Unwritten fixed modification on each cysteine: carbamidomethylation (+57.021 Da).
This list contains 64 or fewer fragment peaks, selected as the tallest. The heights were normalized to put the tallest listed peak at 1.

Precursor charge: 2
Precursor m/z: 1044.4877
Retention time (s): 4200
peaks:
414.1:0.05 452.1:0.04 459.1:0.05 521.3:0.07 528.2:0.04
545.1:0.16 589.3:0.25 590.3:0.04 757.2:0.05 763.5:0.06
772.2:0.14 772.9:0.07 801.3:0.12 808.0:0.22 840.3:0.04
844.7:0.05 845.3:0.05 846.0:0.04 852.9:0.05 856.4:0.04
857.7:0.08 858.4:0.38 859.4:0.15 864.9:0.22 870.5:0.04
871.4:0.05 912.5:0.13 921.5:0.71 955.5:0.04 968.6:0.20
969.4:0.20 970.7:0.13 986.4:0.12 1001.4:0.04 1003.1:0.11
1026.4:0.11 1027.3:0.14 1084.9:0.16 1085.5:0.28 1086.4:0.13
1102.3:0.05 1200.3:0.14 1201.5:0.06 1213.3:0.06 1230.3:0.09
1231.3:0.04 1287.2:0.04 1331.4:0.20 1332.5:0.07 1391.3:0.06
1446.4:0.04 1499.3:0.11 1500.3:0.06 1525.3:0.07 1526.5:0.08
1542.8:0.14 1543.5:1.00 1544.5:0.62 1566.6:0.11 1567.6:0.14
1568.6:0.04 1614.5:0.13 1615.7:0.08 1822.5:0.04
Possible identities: {"MDINAPDMDVQGPDWHLK[Label:13C(6)]": "99%"}
Elemental formula: C84[13C]6H136N24O29S2
Theoretical neutral mass: 2086.9548 Da
Precursor error: +2.9 ppm
Bond coverage: 13 of 17
Protein match: AHNAK nucleoprotein (Ahnak, E9Q616)
Observed mass: 2086.961 Da
Ion assignments: b5-17 = 528.2, b5 = 545.1, y4 = 589.3, y4+i = 590.3, b7 = 757.2, y13^2 = 772.2, y6 = 801.3, y14^2 = 808.0, y7-18 = 840.3, y7 = 858.4, y7+i = 859.4, y15^2 = 864.9, y16-18^2 = 912.5, y16^2 = 921.5, y8 = 986.4, b9 = 1003.1, y9 = 1085.5, y9+i = 1086.4, b10 = 1102.3, y10 = 1200.3, y10+i = 1201.5, b11-17 = 1213.3, b11 = 1230.3, b11+i = 1231.3, b12 = 1287.2, y11 = 1331.4, y11+i = 1332.5, y12 = 1446.4, b14 = 1499.3, b14+i = 1500.3, y13-17 = 1526.5, y13 = 1543.5, y13+i = 1544.5, y14 = 1614.5, y14+i = 1615.7, b16 = 1822.5

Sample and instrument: organism=Mus musculus. Experimental condition: strain: TtT/GF; material: cultured cells; silac mix: vehicle (light) and TGFβ (heavy); fraction: fraction 2. Digested with trypsin. Instrument | LTQ Orbitrap. Low-resolution MS/MS; allow 0.5 m/z on fragment masses.